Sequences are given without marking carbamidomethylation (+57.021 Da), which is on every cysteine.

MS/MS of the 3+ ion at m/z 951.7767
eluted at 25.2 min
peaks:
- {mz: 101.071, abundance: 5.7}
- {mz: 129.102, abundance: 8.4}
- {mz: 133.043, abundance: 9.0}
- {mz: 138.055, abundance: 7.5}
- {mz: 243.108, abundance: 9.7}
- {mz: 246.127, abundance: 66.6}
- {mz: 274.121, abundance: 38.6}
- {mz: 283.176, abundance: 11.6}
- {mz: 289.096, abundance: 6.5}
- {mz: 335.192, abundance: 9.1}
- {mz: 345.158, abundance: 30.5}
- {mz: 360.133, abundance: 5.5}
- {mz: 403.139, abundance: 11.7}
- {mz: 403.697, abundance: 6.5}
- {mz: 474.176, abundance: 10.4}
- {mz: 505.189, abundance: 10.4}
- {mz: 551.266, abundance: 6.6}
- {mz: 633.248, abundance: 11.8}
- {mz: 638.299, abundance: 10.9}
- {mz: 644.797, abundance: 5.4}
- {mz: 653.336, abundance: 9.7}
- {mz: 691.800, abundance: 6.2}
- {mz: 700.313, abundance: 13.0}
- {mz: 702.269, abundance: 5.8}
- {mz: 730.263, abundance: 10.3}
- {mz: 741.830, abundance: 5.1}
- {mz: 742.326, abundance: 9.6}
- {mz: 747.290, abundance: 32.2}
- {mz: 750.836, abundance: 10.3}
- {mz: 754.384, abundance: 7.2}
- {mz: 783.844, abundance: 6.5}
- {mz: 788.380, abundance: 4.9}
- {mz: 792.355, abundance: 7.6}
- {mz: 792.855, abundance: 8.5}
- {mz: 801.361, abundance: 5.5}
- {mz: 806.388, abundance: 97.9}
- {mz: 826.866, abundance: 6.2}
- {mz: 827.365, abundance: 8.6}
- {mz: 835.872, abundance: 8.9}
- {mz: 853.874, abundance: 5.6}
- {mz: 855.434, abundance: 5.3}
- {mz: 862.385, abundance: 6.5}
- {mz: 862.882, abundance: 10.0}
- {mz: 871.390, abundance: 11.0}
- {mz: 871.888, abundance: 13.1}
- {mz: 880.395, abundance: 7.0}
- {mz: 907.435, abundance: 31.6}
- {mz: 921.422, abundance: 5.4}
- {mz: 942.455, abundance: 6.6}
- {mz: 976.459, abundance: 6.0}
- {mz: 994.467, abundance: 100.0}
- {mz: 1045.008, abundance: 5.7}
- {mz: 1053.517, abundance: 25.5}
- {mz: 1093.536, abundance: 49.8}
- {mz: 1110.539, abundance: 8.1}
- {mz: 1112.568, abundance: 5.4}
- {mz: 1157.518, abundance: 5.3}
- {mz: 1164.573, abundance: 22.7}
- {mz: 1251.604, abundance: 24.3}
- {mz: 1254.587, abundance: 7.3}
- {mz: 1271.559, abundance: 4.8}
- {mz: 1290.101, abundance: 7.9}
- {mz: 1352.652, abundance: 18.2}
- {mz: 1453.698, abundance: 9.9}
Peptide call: CIACQNPGKQNQTTSAVSTPASSETSK via the M+1 peak
Reliability: 0.90
PTMs: only the fixed ones; Formula: C113H190N36O46S2; Calculated mass: 2851.3076 Da; Protein: E3 SUMO-protein ligase RanBP2 (RANBP2, P49792); Species: Homo sapiens; Precursor neutral mass: 2852.308 Da (M+1 peak)
Ions assigned: Q immonium = 101.071, y1-H2O = 129.102, a1 = 133.043, QN internal = 243.108, a2 = 246.127, b2 = 274.121, PGK internal = 283.176, CQ internal = 289.096, y3 = 335.192, b3 = 345.158, ACQ internal = 360.133, CQN internal = 403.139, y8++ = 403.697, ACQN internal = 474.176, b4 = 505.189, y5 = 551.266, b5 = 633.248, y6 = 638.299, PGKQNQ internal = 653.336, b12-NH3++ = 691.800, b12++ = 700.313, b6-NH3 = 730.263, b13-H2O++ = 741.830, b13-NH3++ = 742.326, b6 = 747.290, b13++ = 750.836, y8-H2O = 788.380, b14-H2O++ = 792.355, b14-NH3++ = 792.855, b14++ = 801.361, y8 = 806.388, b15-H2O++ = 835.872, b16-H2O++ = 871.390, b16-NH3++ = 871.888, b16++ = 880.395, y9 = 907.435, b17-NH3++ = 921.422, y10-H2O = 976.459, y10 = 994.467, y21-NH3++ = 1045.008, y21++ = 1053.517, y11 = 1093.536, y22++ = 1110.539, b10 = 1157.518, y12 = 1164.573, y13 = 1251.604, y24++ = 1254.587, b11 = 1271.559, y25++ = 1290.101, y14 = 1352.652, y15 = 1453.698

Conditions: The sample is from Homo sapiens. Sample details: method: strong cation exchange fractionation; extract: strong cation exchange peptide fraction; fraction: SCX fraction 4. The protease used was trypsin. Fragmentation mode: HCD.